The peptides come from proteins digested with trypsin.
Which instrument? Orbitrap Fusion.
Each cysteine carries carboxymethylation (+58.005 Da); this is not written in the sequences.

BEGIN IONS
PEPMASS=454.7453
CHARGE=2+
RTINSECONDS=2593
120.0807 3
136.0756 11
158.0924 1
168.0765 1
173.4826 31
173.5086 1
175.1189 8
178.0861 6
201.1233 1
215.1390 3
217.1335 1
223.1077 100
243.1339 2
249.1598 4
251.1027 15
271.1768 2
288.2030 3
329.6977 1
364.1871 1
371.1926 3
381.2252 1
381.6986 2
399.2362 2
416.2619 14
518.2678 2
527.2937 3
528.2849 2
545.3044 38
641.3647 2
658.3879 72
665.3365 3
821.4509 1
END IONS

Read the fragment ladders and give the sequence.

Precursor at m/z 454.7453 and 2+, hence neutral mass 907.476 Da.

Starting from water plus a proton (19.018), the y series reads from the C-terminus:
y1 175.1189: +156.1011 = R
y2 288.2030: +113.0841 = L/I
y3 416.2619: +128.0589 = Q
y4 545.3044: +129.0425 = E
y5 658.3879: +113.0835 = L/I
y6 821.4509: +163.0630 = Y
Whole peptide (MH+) minus the last y ion: 87.03 = S

b fragments, read from the N-terminus, starting with one proton (1.007):
b2 251.1027: +250.0954 = maybe S + Y; order not shown
b3 364.1871: +113.0844 = L/I

The peptide SYLEQLR is the match, with a theoretical mass of 907.476 Da. The ladders do not distinguish L from I.

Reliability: confident, 99%
Peaks accounted for: imm. Y (136.0756) | y1-NH3 (158.0924) | y1 (175.1189) | int. LE-CO (215.1390) | a2 (223.1077) | int. LE (243.1339) | b2 (251.1027) | y2-NH3 (271.1768) | y2 (288.2030) | y5++ (329.6977) | b3 (364.1871) | int. LEQ (371.1926) | y3-NH3 (399.2362) | y3 (416.2619) | y4-H2O (527.2937) | y4 (545.3044) | y5-NH3 (641.3647) | y5 (658.3879) | y6 (821.4509)